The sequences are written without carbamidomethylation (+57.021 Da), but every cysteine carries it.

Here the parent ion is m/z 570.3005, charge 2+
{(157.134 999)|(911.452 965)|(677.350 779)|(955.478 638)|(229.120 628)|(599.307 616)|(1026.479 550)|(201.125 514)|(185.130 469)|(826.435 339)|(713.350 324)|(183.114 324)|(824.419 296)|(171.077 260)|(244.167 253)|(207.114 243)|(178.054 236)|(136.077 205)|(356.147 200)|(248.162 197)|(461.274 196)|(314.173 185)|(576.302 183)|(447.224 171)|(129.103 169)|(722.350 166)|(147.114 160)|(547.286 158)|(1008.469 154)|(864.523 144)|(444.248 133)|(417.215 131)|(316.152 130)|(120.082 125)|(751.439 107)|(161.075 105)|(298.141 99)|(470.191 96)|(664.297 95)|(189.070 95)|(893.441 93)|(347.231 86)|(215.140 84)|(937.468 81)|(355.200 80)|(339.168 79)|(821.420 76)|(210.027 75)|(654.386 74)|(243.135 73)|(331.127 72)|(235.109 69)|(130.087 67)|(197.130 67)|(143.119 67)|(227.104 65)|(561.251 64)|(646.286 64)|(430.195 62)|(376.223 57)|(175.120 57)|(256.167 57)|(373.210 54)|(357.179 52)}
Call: AIELNPEEPK, 0.99
Mods: none; Monoisotopic mass: 1138.5870 Da; Protein match: Uncharacterized protein (KsCSTR_24740, Q1Q410); Precursor neutral mass: 1138.586 Da; Residues whose order the peaks leave open: A1-I2, P6-E7
Matched peaks:
129.103 y1-H2O
130.087 y1-NH3
147.114 y1
157.134 a2
185.130 b2
244.167 y2
314.173 b3
355.200 y3-H2O
356.147 internal-PEE
357.179 y6++
373.210 y3
470.191 internal-NPEE
599.307 y5
713.350 y6
826.435 y7
937.468 y8-H2O
955.478 y8

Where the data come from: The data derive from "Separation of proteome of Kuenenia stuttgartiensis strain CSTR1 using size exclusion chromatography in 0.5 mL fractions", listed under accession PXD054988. Organism of origin: Candidatus Kuenenia stuttgartensis. The sample: run type: fraction series; strain: CSTR1; material: cell extract; extract: size exclusion fraction F4 (0.5 mL); fraction: F4. The protease used was trypsin. How were the spectra acquired? On Orbitrap Fusion, using HCD.